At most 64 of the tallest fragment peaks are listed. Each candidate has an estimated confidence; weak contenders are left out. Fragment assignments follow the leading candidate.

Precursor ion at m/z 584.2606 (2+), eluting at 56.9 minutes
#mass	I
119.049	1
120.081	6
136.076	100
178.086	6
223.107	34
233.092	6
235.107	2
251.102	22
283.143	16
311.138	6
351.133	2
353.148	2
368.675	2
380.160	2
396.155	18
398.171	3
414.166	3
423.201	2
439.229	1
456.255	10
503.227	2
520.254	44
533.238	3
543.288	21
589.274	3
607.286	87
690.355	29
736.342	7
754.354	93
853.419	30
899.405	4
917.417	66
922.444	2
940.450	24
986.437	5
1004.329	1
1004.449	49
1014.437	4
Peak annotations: 120.081 = immonium F | 136.076 = immonium Y | 223.107 = a2+ | 233.092 = b2-H2O+ | 235.107 = int FS | 251.102 = b2+ | 283.143 = int YF-CO | 311.138 = int YF | 368.675 = y6-H2O++ | 380.160 = int SYF-H2O | 396.155 = b3-H2O+ | 398.171 = int SYF | 414.166 = b3+ | 423.201 = y3+ | 456.255 = y4-CH4SO+ | 503.227 = y4-NH3+ | 520.254 = y4+ | 543.288 = y5-CH4SO+ | 589.274 = y5-H2O+ | 607.286 = y5+ | 690.355 = y6-CH4SO+ | 736.342 = y6-H2O+ | 754.354 = y6+ | 853.419 = y7-CH4SO+ | 899.405 = y7-H2O+ | 917.417 = y7+ | 940.450 = y8-CH4SO+ | 986.437 = y8-H2O+ | 1004.449 = y8+
Suggested sequence: YSYFSPRTM(+15.99) (99%)
Modified residues: oxidation on M9
Formula: C53H74N12O16S
Precursor error: +0.0 ppm
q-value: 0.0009
Protein: Condensin complex subunit 2 (NCAPH, Q15003)
Position in protein: 428-436
Residues whose order the peaks leave open: R7-M9

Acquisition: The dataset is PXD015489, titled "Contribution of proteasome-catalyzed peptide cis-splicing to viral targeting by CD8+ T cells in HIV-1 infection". The specimen is from Homo sapiens. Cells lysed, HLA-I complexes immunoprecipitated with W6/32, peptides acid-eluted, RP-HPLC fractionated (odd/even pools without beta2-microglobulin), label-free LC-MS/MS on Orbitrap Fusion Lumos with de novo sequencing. Conditions of this sample: strain: CD4.221 HLA-C*03:03 transfectant; material: B cell line cells; treatment: HIV-1 NL4-3 infection; extract: HLA class I-bound peptides (W6/32 immunoprecipitation). The experiment did not involve protease digestion of the sample. The data come from Orbitrap Fusion Lumos.